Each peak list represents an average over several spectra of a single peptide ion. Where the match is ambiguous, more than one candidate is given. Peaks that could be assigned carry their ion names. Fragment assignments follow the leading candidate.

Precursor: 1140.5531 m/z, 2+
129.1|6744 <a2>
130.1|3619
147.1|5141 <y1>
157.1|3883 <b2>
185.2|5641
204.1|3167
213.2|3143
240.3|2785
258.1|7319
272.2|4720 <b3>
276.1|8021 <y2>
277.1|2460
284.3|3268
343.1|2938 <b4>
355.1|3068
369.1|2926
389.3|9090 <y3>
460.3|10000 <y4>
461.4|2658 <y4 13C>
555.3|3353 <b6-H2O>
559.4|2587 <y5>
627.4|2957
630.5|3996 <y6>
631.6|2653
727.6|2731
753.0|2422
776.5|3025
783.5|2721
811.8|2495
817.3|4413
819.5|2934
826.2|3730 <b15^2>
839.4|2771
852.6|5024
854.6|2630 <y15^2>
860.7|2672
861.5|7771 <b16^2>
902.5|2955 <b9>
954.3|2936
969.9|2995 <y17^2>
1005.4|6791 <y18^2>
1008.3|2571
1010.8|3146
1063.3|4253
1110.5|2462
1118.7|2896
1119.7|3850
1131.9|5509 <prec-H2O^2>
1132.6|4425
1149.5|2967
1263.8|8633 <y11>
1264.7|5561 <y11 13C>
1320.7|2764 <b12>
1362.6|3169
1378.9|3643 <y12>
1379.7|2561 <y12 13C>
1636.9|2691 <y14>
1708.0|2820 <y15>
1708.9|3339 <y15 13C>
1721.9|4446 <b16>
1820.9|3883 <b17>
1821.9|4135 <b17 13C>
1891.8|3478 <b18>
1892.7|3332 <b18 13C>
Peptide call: GVDATEAEEDFRTTQAVAIEK [99%]
Molecular formula: C96H154N26O38 | Monoisotopic mass: 2279.0917 Da | Bonds covered: 14 of 20 | Order taken from the database: G1-V2, T5-E6, F11-R12, T13-Q15

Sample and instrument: Derived from Zea mays. Which fragmentation method? HCD. Low-resolution MS/MS; allow 0.5 m/z on fragment masses.